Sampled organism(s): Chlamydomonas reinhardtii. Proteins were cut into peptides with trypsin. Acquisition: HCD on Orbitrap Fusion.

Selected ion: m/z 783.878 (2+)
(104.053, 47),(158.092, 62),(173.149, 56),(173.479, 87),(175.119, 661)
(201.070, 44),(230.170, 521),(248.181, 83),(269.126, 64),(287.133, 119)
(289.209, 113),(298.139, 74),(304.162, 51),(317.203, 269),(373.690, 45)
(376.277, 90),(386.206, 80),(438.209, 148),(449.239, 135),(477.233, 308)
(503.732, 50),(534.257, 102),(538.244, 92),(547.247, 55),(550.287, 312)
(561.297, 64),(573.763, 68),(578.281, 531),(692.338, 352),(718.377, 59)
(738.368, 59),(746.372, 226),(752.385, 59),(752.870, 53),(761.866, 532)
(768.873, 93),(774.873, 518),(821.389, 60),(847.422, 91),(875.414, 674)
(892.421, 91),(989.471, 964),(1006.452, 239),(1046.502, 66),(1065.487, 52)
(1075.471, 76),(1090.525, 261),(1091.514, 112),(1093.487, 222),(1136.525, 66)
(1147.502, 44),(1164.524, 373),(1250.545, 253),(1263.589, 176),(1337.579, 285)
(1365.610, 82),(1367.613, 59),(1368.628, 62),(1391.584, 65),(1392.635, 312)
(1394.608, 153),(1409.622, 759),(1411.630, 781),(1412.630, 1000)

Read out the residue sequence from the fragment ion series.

The precursor is at m/z 783.878, its charge is 2+, and its neutral mass is 1565.741 Da.

Series: y; read from: C-terminus; start: water plus a proton (19.018):
y1 175.119: +156.101 = R
y2 304.162: +129.043 = E
y ion 561.297: +257.135 = tentatively A + W, or R + T, order unknown
y ion 692.338: +131.041 = M
y ion 821.389: +129.051 = E
y ion 892.421: +71.032 = A
y ion 989.471: +97.050 = P
y ion 1090.525: +101.054 = T
y ion 1250.545: +160.020 = C(+57.02)
Last y ion to MH+: 316.20 = S with the terminal +229.16

The b series is read from the N-terminus and starts from a proton (1.007):
b1 317.203: +316.196 = S with the terminal +229.16
b2 477.233: +160.030 = C(+57.02)
b3 578.281: +101.048 = T
b5 746.372: +168.091 = tentatively A + P, order unknown
b6 875.414: +129.042 = E
b7 1006.452: +131.038 = M
b8 1093.487: +87.035 = S
b9 1164.524: +71.037 = A
b10 1263.589: +99.065 = V
b11 1392.635: +129.046 = E
From the last b ion to the whole peptide (MH+, less water): 156.10 = R

Sequence matched: [+229.1629]-SC[+57.0215]TPAEMSAVER (theoretical mass 1565.738 Da).

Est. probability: 0.99
Peak identities:
989.471: y9
875.414: b6
175.119: y1
578.281: b3
230.170: cleaved tag
774.873: precursor-H2O++
1164.524: b9
692.338: y6
1392.635: b11
550.287: a3
477.233: b2
317.203: b1
1090.525: y10
1250.545: y11
1006.452: b7
746.372: b5
1093.487: b8
1263.589: b10
449.239: a2
287.133: y2-NH3
289.209: a1
847.422: a6
892.421: y8
386.206: y3-NH3
1075.471: b8-H2O
298.139: int PAE
1136.525: a9
561.297: y5
158.092: y1-NH3
821.389: y7
718.377: a5
1065.487: a8
304.162: y2
104.053: imm M